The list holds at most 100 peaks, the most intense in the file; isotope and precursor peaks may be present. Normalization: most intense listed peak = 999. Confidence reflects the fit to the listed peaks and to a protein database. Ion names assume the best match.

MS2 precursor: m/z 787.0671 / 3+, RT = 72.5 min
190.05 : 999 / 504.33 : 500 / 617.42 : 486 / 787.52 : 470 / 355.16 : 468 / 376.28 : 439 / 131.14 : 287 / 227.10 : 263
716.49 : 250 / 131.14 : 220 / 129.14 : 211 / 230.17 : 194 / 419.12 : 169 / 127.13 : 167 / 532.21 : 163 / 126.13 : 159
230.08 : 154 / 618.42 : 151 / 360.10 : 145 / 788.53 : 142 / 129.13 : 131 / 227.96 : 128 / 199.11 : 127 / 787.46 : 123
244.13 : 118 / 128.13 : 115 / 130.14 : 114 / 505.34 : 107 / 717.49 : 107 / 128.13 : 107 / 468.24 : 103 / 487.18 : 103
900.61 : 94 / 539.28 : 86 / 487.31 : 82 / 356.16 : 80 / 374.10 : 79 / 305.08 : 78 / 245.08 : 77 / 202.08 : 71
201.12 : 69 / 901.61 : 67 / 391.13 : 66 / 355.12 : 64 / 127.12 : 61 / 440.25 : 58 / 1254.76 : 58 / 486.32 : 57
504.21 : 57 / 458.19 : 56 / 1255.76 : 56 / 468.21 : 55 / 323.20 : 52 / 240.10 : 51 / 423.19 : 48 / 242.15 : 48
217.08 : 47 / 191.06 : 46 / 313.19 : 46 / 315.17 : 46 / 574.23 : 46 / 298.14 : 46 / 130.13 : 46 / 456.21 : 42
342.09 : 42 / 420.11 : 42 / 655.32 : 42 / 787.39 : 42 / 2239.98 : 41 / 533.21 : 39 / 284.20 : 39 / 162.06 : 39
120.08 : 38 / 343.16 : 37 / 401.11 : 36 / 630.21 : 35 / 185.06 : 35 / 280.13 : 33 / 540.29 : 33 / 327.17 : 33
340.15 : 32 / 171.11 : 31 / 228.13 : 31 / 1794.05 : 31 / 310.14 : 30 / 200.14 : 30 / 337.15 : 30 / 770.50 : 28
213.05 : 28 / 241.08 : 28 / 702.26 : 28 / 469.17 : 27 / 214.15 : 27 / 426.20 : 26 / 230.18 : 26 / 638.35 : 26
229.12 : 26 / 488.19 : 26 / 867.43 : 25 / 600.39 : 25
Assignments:
mz,ion
376.28,y1 +K[TMT6plex]
504.33,y2 +Q
617.42,y3 +L
716.49,y4 +V
900.61,y6 +IA
1254.76,y9 +PEQ
190.05,b1 +[Acetyl]-M[Oxidation]
305.08,b2 +D
419.12,b3 +N
532.21,b4 +I
486.32,y2-H2O
487.31,y2-NH3
600.39,y3-NH3
770.50,y5-NH3
241.08,b2-CH4SO
355.12,b3-CH4SO
401.11,b3-H2O
468.21,b4-CH4SO
630.21,b5-NH3
162.06,a1
391.13,a3
504.21,a4
171.11,internal AV
199.11,internal TP
200.14,internal NI-CO
201.12,internal ID-CO
202.08,internal DN-CO
214.15,internal QI-CO
217.08,internal DE-CO
227.10,internal PE
228.13,internal NI
229.12,internal ID
230.08,internal DN
242.15,internal QI
245.08,internal DE
284.20,internal IAV
313.19,internal QIA
337.15,internal PEQ-H2O
342.09,internal DED-H2O
343.16,internal DNI
355.16,internal PEQ
360.10,internal DED
456.21,internal TPEQ
458.19,internal DNID
468.24,internal PEQI
539.28,internal PEQIA
638.35,internal PEQIAV
230.17,intact tag
126.13,reporter ion
127.12,reporter ion
127.13,reporter ion
128.13,reporter ion
128.13,reporter ion
129.13,reporter ion
129.14,reporter ion
130.13,reporter ion
130.14,reporter ion
131.14,reporter ion
131.14,reporter ion
191.06,b1 13C
356.16,internal PEQ 13C
505.34,y2 13C
533.21,b4 13C
540.29,internal PEQIA 13C
618.42,y3 13C
717.49,y4 13C
901.61,y6 13C
1255.76,y9 13C
Proposed peptide: [Acetyl]-M[Oxidation]DNIDEDLTPEQIAVLQK[TMT6plex], confident, 99%
Modifications: acetylation on the N-terminus, oxidation on M1 and a TMT 6/10/11-plex tag on K18
Elemental formula: C98[13C]4H168N23[15N]O37S
Calculated monoisotopic mass: 2358.1827 Da
Precursor error: -1.4 ppm
Explained intensity: 80%
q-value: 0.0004
Protein: Troponin C, isoform 2 (TpnC47D, P47948)
Location: 1-18
Protein's organism: Drosophila melanogaster
Observed mass: 2358.179 Da
Residues whose order the peaks leave open: D5-T9, P10-Q12, I13-A14

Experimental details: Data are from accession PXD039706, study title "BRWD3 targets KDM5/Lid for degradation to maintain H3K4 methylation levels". Source species: Drosophila melanogaster. Conditions of this sample: material: embryos; time: 18-24 h after egg laying; extract: anti-HA immunoprecipitation; mixed conditions: BRWD3-HA IP and Oregon-R control IP, 3 replicates each. Digestion enzyme: trypsin. Tandem mass spectra were obtained on Orbitrap Fusion by means of HCD fragmentation.